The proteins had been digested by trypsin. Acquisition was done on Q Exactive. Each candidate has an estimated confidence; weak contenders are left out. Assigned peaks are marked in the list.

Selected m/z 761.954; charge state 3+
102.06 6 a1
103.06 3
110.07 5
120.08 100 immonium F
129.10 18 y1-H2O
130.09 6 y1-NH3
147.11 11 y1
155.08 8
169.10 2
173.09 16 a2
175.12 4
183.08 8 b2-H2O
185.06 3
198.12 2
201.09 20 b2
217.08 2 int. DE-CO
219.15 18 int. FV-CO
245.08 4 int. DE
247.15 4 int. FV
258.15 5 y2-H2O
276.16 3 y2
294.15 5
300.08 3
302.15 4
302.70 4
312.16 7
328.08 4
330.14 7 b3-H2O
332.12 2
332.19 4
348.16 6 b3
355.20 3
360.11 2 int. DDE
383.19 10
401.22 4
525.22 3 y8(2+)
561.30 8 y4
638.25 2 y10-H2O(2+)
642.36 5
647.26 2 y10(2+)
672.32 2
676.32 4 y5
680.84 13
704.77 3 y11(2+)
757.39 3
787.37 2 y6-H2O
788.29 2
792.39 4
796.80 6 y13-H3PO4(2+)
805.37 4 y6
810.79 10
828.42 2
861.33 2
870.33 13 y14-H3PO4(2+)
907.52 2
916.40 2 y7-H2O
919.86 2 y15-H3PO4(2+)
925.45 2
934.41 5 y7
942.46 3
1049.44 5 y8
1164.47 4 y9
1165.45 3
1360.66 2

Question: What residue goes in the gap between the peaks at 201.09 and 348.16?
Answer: The observed gap, 147.07, agrees with the residue mass of phenylalanine (F), 147.07.

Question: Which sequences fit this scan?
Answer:
1. EAFVFS[Phospho]DDEDDEEDREEK (0.99)

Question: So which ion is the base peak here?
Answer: m/z 120.08 is assigned as immonium F, that is, the immonium ion of phenylalanine.

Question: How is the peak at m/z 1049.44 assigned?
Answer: The ion y8 accounts for m/z 1049.44: the last 8 residues (DEEDREEK), charge 1+.

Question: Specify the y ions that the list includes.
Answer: y1, y2, y4, y5, y6, y7, y8, y9, y10 and y11.